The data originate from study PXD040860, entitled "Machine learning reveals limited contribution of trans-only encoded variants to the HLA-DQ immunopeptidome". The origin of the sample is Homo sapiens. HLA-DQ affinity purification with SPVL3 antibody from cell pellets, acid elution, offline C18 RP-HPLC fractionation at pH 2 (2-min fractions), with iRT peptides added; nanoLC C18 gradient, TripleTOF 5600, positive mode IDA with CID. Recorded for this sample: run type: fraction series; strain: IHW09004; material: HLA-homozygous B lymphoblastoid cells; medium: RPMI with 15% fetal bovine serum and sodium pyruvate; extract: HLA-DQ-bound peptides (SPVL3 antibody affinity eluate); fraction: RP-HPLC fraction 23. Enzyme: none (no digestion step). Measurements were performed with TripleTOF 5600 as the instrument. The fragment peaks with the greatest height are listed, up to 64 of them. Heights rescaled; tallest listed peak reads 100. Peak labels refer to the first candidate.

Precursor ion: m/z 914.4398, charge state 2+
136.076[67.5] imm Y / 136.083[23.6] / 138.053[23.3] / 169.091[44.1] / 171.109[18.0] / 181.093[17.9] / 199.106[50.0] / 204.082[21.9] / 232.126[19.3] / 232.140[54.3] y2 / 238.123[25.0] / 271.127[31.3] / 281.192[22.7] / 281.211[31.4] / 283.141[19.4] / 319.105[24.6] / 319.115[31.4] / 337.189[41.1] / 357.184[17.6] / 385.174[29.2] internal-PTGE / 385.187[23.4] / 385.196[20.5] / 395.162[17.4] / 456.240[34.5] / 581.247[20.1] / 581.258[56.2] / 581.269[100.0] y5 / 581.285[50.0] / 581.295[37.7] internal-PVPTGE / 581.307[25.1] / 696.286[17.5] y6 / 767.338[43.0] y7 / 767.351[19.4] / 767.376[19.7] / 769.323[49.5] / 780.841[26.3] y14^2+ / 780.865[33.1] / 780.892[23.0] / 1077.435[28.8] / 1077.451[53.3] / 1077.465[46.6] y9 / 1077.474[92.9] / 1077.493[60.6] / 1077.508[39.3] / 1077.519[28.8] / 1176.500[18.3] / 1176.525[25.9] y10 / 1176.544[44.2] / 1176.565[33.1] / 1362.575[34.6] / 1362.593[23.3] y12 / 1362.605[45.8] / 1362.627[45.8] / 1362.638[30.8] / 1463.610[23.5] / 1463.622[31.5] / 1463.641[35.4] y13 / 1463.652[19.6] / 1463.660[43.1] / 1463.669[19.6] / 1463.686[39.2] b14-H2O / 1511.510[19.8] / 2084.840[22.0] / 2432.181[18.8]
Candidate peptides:
1. APVPTGEVYFADSFDRG (confidence 99%)
Calculated monoisotopic mass: 1826.8475 Da; Share of listed intensity explained: 25%; Cleavages seen: 9 of 16; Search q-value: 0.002; Protein: Calnexin (CANX, P27824); Location: 62-78; Measured neutral mass: 1826.865 Da